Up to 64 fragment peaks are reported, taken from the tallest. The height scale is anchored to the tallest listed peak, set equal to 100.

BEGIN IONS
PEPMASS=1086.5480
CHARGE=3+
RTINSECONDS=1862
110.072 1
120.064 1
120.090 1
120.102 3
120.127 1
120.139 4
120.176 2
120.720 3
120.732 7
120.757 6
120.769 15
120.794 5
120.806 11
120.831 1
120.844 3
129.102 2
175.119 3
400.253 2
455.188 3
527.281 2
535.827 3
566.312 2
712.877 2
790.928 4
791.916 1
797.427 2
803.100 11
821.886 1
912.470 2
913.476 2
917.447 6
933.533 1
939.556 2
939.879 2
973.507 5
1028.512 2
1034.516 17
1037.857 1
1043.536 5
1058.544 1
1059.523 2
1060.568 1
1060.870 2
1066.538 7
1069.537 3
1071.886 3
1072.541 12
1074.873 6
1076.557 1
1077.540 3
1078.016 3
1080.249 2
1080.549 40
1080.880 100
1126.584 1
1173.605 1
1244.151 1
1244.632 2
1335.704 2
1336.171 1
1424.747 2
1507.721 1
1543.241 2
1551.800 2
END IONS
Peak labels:
ion	m/z
y1+	175.119
y4+	566.312
y12+	1424.747
y12++	712.877
y13++	790.928
y15++	912.470
y26+++	1043.536
b15++	917.447
b21-H2O++	1244.632
parent-H2O+++	1080.549
parent-NH3+++	1080.880
Ranked matches:
- EVGTWYDRIQSVNERPPQPPRGELFMR, 0.60
Precursor neutral mass: 3256.622 Da

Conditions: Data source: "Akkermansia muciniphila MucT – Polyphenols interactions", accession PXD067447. Taxon: Akkermansia muciniphila ATCC BAA-835. Sample conditions: strain: MucT (ATCC BAA-835); material: cells; medium: basal medium; treatment: vehicle control; time: 21 h. Peptides were produced with trypsin as the protease. Instrument and fragmentation method: Orbitrap Exploris 480, HCD.